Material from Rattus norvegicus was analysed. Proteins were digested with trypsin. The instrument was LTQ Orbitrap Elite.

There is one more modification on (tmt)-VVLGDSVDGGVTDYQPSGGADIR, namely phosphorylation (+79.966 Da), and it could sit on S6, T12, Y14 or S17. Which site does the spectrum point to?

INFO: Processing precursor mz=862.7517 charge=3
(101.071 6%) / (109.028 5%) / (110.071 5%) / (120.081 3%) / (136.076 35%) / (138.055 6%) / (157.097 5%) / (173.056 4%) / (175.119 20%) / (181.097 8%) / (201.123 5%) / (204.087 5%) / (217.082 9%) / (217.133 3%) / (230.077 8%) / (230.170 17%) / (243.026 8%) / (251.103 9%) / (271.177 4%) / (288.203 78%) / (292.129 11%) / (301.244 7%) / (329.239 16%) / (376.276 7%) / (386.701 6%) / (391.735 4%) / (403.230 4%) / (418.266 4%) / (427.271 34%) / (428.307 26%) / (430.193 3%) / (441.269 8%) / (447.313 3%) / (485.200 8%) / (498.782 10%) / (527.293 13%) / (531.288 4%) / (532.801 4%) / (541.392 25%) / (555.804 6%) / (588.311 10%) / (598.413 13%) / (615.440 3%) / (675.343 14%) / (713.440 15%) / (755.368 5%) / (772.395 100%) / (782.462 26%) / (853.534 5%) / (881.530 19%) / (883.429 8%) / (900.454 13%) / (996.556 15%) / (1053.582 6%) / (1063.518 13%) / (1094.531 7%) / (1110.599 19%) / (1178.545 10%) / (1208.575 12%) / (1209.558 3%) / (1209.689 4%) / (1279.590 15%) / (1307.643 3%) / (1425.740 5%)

The residue carrying it is S6: (tmt)-VVLGDS(ph)VDGGVTDYQPSGGADIR. The evidence from b8 at 1094.531, b10 at 1208.575 and y12 at 1279.590 fits S6 and not T12. ion(s): y10 at 1063.518, b10 at 1208.575 and y12 at 1279.590 | fits: S6 | does not fit: Y14. Checked against y7 at 675.343, y8 at 772.395 and y12 at 1279.590: S6 fits, no fit for S17.

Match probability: 99%
What each peak is: 772.395 y8; 288.203 y2; 136.076 imm Y; 782.462 b6-H3PO4; 428.307 b2; 541.392 b3; 175.119 y1; 1110.599 b10-H3PO4; 881.530 b7-H3PO4; 230.170 cleaved tag; 329.239 b1; 1279.590 y12; 713.440 b5; 996.556 b8-H3PO4; 675.343 y7; 900.454 y9; 1063.518 y10; 598.413 b4; 1208.575 b10; 292.129 YQ internal; 588.311 y6; 1178.545 y11; 217.082 TD internal; 485.200 PSGGAD internal; 230.077 DGG internal; 883.429 y9-NH3; 301.244 a1; 1094.531 b8; 101.071 imm Q; 1053.582 b9-H3PO4; 386.701 y8²⁺; 755.368 y8-NH3; 157.097 GV internal; 1425.740 b13-H3PO4; 201.123 VT internal; 271.177 y2-NH3; 403.230 y3; 531.288 y5; 173.056 GD internal; 1307.643 b11